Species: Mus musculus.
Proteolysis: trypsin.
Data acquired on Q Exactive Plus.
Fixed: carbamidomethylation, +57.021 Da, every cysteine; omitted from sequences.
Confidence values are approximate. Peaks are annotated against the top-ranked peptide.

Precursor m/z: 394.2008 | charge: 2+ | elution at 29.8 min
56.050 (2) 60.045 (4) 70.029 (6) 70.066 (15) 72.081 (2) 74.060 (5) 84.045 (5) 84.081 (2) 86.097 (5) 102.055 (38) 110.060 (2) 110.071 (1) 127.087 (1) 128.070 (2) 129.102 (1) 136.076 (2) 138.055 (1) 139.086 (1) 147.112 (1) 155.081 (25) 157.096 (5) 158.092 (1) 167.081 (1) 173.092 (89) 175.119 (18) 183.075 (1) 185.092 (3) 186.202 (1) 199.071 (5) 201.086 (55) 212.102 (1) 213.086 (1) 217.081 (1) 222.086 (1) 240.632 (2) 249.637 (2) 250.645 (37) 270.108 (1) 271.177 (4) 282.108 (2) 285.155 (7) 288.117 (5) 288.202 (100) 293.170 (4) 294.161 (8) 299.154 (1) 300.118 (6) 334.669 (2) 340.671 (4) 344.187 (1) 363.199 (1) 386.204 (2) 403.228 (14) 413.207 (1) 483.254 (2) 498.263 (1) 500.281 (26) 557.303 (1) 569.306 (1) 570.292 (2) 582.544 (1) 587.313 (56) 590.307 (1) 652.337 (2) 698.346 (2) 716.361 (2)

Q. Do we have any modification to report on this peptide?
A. Negative.

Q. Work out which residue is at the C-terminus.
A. Arginine [R].

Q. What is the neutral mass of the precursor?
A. First m/z − 1.00728, then × 2: 786.387 Da.

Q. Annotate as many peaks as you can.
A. 175.119 y1 +R, 288.202 y2 +L, 403.228 y3 +D, 500.281 y4 +P, 250.645 y4++, 587.313 y5 +S, 294.161 y5++, 716.361 y6 +E, 201.086 b2 +AE, 288.117 b3 +S, 158.092 y1-NH3, 271.177 y2-NH3, 386.204 y3-NH3, 483.254 y4-NH3, 569.306 y5-H2O, 570.292 y5-NH3, 285.155 y5-H2O++, 698.346 y6-H2O, 183.075 b2-H2O, 270.108 b3-H2O, 173.092 a2, 157.096 internal-SP-CO, 167.081 internal-SP-H2O, 185.092 internal-SP, 199.071 internal-ES-H2O, 213.086 internal-PD, 217.081 internal-ES, 282.108 internal-SPD-H2O, 300.118 internal-SPD, 60.045 imm(S), 70.066 imm(P), 84.045 imm(E-H2O), 86.097 imm(L/I), 102.055 imm(E)

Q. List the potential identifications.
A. AESPDLR (confident)

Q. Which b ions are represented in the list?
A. b2 and b3.

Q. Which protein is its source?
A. Pre-mRNA 3'-end-processing factor FIP1 (Fip1l1, Q9D824), residues 278 to 284.